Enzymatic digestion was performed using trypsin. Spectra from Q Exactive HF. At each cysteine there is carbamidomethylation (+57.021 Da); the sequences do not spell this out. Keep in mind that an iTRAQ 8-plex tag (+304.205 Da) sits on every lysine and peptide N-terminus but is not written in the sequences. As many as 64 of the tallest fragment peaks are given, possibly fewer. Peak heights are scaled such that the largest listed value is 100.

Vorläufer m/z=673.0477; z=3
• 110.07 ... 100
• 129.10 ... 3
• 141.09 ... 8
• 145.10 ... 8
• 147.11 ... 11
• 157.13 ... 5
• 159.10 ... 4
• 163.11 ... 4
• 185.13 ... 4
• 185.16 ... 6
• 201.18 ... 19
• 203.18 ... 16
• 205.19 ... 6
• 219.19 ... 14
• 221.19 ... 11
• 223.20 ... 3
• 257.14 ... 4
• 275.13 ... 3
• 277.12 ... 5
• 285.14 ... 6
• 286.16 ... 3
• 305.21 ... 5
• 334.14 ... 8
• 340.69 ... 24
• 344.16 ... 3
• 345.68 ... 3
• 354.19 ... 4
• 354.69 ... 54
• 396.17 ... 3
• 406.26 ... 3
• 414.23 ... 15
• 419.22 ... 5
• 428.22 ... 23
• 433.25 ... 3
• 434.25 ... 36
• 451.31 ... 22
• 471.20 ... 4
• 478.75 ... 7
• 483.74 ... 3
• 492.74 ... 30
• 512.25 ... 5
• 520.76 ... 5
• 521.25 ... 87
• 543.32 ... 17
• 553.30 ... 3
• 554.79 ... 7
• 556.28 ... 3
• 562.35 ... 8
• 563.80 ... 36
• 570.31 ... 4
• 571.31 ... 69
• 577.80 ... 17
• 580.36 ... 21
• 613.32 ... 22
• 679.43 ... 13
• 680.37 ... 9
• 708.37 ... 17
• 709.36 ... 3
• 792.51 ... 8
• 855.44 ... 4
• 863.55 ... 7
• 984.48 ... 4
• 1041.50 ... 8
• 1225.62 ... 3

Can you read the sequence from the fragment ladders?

In neutral form, the 3+ precursor at m/z 673.0477 has a mass of 2016.121 Da.

Starting from water plus a proton (19.018), the y series reads from the C-terminus:
y1 451.31: +432.29 = K(+304.21)
y2 580.36: +129.05 = E
y3 679.43: +99.07 = V
y4 792.51: +113.08 = L/I
y5 863.55: +71.04 = A
Last y ion to whole peptide (MH+): 1153.58 = an unassigned stretch

b series, read from the N-terminus, starting from a proton (1.007):
b1 434.25: +433.24 = E with the terminal +304.21
b2 571.31: +137.06 = H
b3 708.37: +137.06 = H
b4 855.44: +147.07 = F
b5 984.48: +129.04 = E
b6 1041.50: +57.02 = G
b8 1225.62: +184.12 = a gap (could be A + L/I, in either order)

b 1041.50 plus y 863.55 differs from the neutral mass plus two protons by 113.09 = L/I

The matched sequence, EHHFEGIALVEK, has a theoretical mass of 2016.125 Da. Telling L from I takes more than these masses.

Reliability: firm
Peak annotations:
y1: 451.31
y2: 580.36
y3: 679.43
y4: 792.51
y5: 863.55
b1: 434.25
b2: 571.31
b2²⁺: 286.16
b3: 708.37
b3²⁺: 354.69
b4: 855.44
b4²⁺: 428.22
b5: 984.48
b5²⁺: 492.74
b6: 1041.50
b6²⁺: 521.25
b7²⁺: 577.80
b8: 1225.62
b8²⁺: 613.32
y2-H2O: 562.35
b2-H2O: 553.30
b3-H2O²⁺: 345.68
b4-H2O²⁺: 419.22
b5-H2O²⁺: 483.74
b6-H2O²⁺: 512.25
a1: 406.26
a2: 543.32
a3: 680.37
int. IA-CO: 157.13
int. IA: 185.13
int. HF-CO: 257.14
int. FE: 277.12
int. HF: 285.14
int. FEG: 334.14
immonium H: 110.07